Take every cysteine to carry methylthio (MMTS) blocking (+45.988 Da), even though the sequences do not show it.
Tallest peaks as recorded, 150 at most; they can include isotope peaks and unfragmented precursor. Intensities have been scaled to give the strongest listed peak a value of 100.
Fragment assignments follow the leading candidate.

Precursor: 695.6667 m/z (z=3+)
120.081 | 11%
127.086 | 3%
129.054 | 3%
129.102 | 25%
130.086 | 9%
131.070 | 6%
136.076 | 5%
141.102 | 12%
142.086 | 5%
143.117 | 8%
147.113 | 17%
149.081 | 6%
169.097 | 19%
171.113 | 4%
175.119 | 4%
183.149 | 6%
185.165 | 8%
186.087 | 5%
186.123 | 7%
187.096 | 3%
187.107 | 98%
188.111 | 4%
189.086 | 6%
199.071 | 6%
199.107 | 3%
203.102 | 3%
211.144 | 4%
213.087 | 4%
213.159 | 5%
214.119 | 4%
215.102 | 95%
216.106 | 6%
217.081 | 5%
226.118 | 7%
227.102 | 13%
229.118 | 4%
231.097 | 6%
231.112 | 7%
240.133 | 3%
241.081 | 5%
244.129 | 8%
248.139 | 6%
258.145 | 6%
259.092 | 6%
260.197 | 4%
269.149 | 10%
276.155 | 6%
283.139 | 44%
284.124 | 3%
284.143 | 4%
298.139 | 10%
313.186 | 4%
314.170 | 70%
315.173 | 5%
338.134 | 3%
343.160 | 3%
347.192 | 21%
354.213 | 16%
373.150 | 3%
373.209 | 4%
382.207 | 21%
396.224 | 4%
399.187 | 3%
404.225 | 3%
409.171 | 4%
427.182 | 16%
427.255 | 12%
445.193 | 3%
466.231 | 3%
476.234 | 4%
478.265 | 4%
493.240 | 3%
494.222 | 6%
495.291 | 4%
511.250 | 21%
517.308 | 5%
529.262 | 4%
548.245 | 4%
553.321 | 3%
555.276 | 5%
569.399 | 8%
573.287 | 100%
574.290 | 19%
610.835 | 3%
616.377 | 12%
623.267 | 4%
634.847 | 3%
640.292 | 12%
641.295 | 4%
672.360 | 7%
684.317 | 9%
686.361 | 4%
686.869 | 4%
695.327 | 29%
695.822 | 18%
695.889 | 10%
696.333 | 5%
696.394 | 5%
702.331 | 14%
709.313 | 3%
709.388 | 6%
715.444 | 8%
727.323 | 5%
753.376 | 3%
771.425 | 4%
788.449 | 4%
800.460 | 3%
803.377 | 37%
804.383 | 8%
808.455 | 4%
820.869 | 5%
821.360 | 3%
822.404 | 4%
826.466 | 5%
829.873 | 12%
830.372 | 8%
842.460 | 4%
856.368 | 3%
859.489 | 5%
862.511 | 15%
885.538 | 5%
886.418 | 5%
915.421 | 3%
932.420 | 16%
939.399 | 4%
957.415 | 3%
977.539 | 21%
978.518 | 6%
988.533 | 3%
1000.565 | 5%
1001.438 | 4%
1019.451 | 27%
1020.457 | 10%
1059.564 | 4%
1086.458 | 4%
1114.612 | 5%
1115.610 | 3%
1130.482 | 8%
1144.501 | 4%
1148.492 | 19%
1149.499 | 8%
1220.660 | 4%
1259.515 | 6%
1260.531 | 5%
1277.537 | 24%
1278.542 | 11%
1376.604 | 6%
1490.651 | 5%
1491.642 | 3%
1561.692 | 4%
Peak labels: y1-18 = 129.102 | y1-17 = 130.086 | int(PA-28) = 141.102 | y1 = 147.113 | int(PA) = 169.097 | int(LP-28) = 183.149 | int(VL-28) = 185.165 | int(AN) = 186.087 | int(NV-28) = 186.123 | a2 = 187.107 | a2 M+1 = 188.111 | int(ES-28) = 189.086 | int(ES-18) = 199.071 | int(EP-28) = 199.107 | int(ET-28) = 203.102 | int(LP) = 211.144 | int(ET-18) = 213.087 | int(VL) = 213.159 | int(NV) = 214.119 | b2 = 215.102 | b2 M+1 = 216.106 | int(ES) = 217.081 | int(EP) = 227.102 | int(VE) = 229.118 | int(ET) = 231.097 | int(EE-18) = 241.081 | y2-18 = 258.145 | int(EE) = 259.092 | y2 = 276.155 | int(PAN) = 283.139 | int(PAN) M+1 = 284.143 | int(PEA) = 298.139 | b3 = 314.170 | b3 M+1 = 315.173 | int(NVE) = 343.160 | y3 = 347.192 | int(PANV) = 382.207 | int(LPAN) = 396.224 | int(EPEA) = 427.182 | b4 = 427.255 | int(VEES) = 445.193 | y4 = 476.234 | int(PANVE) = 511.250 | y5-18 = 555.276 | y5 = 573.287 | y5 M+1 = 574.290 | int(PANVEE) = 640.292 | int(PANVEE) M+1 = 641.295 | y6-18 = 684.317 | y6 = 702.331 | b7 = 709.388 | y7 = 803.377 | y7 M+1 = 804.383 | b8 = 808.455 | y15-18^2+ = 820.869 | y15-17^2+ = 821.360 | y15^2+ = 829.873 | y15^2+ M+1 = 830.372 | y16^2+ = 886.418 | y8 = 932.420 | y9-18 = 1001.438 | y9 = 1019.451 | y9 M+1 = 1020.457 | y10-18 = 1130.482 | y10 = 1148.492 | y10 M+1 = 1149.499 | y11-18 = 1259.515 | y11 = 1277.537 | y11 M+1 = 1278.542 | y12 = 1376.604 | y13 = 1490.651 | y13 M+1 = 1491.642 | y14 = 1561.692
Sequence: DVVLPANVEESETEPEAEK
Match confidence: 99%
Mods: none; Molecular formula: C88H141N21O37; Theoretical neutral mass: 2083.9797 Da; Precursor error: -0.7 ppm; Matched intensity: 70%; Backbone bonds with an ion: 17 of 18; Taxon: Marchantia polymorpha; Order taken from the database: D1-V2

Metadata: Sampled organism(s): Marchantia polymorpha. Protein digestion was performed with trypsin. Tandem mass spectra were obtained on Orbitrap Exploris 480 by means of HCD fragmentation.